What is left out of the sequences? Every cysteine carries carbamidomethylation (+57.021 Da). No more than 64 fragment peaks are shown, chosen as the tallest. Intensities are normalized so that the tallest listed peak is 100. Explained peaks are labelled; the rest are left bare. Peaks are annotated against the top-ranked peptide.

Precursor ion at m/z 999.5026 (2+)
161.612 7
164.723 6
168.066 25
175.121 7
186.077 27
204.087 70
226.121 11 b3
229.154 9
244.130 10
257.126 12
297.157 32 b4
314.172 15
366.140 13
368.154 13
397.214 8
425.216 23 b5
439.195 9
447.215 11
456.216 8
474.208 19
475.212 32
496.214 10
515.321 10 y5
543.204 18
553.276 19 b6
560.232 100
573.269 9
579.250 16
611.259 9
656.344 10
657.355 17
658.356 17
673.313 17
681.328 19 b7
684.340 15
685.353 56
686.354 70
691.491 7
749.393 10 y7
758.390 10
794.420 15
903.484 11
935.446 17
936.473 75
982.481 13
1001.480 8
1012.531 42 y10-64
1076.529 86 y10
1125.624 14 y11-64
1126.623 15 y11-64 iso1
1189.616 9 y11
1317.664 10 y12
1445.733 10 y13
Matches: {"GAPAQQQQLPTESM[Oxidation]GPTLK": "99%"}
Modified residues: oxidation on M14; Monoisotopic mass: 1996.9888 Da; Precursor mass error: +0.9 ppm; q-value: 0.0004; Measured neutral mass: 1996.991 Da; Residues the ladder does not order: G1-P3, P10-E12, S13-M14, G15-K19

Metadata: Protein digestion was performed with trypsin. Fragmentation by HCD; spectra measured on Orbitrap Exploris 240.